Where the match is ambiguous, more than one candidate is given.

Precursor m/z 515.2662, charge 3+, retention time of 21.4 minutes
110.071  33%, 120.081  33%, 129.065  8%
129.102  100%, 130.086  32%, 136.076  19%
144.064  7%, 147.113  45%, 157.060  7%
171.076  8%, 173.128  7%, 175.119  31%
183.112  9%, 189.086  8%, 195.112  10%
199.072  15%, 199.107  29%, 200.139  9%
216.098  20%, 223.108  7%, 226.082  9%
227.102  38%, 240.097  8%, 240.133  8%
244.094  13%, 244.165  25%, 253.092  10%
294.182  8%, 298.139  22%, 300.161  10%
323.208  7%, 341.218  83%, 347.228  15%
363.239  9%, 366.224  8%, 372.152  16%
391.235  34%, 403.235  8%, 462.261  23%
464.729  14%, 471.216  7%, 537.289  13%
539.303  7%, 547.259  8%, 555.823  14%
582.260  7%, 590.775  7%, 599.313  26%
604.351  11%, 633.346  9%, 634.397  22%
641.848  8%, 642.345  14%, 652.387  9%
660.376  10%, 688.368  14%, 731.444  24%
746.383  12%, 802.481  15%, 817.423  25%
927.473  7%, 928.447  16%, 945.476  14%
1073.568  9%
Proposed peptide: NEQVKQAFHDSLK
Match probability: 0.99
Modified residues: none | Bond coverage: 10 of 12 | Residues the ladder does not order: N1-E2, S11-L12
Peak annotations: 110.071 (imm. H), 120.081 (imm. F), 129.102 (y1-H2O), 130.086 (y1-NH3), 147.113 (y1), 216.098 (a2), 226.082 (b2-H2O), 244.094 (b2), 300.161 (b5++), 347.228 (y3), 372.152 (b3), 462.261 (y4), 464.729 (b8-NH3++), 471.216 (b4), 537.289 (y9++), 590.775 (b10-NH3++), 599.313 (b5), 641.848 (y11-H2O++), 642.345 (y11-NH3++), 746.383 (y6), 817.423 (y7), 927.473 (b8-H2O), 928.447 (b8-NH3), 945.476 (b8), 1073.568 (y9)

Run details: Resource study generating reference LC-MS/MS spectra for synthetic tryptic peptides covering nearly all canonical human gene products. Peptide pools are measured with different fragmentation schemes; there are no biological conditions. The sample: run type: standard. The spectra were recorded with HCD fragmentation. Origin: chemical peptide synthesis.